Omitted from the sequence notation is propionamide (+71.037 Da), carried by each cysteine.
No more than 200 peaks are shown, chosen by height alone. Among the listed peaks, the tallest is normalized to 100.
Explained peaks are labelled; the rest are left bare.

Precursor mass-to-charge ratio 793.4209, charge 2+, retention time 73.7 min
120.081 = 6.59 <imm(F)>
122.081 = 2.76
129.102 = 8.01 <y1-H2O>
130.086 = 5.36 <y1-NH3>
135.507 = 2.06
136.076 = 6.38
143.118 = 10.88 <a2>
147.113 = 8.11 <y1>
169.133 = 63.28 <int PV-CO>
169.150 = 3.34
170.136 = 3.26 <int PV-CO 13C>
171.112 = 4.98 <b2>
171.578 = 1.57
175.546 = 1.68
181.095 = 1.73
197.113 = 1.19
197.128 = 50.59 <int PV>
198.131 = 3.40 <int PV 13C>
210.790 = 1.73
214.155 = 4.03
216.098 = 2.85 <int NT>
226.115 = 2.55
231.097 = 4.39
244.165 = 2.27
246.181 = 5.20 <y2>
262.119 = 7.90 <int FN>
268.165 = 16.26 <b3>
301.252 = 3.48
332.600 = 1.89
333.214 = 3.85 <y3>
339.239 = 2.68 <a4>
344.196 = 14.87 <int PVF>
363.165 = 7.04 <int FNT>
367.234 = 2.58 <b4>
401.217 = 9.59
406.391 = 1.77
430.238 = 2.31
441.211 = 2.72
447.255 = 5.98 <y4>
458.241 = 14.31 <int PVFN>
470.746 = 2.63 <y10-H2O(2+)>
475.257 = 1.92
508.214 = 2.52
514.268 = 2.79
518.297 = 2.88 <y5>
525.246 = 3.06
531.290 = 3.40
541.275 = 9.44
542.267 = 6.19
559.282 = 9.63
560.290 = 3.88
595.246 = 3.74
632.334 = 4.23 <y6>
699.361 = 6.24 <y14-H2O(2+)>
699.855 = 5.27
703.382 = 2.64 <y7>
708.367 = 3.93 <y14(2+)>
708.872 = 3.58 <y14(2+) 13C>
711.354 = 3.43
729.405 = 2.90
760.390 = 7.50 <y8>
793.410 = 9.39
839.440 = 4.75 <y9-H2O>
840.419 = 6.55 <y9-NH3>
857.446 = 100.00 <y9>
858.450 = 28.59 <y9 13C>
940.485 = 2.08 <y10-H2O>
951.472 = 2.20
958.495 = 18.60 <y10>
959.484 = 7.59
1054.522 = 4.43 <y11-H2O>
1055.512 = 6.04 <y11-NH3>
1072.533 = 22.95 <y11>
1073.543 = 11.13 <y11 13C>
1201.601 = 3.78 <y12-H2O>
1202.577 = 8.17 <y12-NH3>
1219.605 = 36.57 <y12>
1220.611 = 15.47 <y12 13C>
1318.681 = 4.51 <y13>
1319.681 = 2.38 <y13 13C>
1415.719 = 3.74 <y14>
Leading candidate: GIPVFNTPGANANSVK [99%]
Calculated mass: 1584.8260 Da | Error: +0.8 ppm | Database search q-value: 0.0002 | Order not fixed by the main ion series: G1-I2

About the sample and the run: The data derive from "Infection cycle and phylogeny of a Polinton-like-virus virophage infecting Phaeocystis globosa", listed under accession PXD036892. Recorded for this sample: method: Q Exactive HF. Enzymatic digestion was performed using trypsin. The experiment used HCD for fragmentation.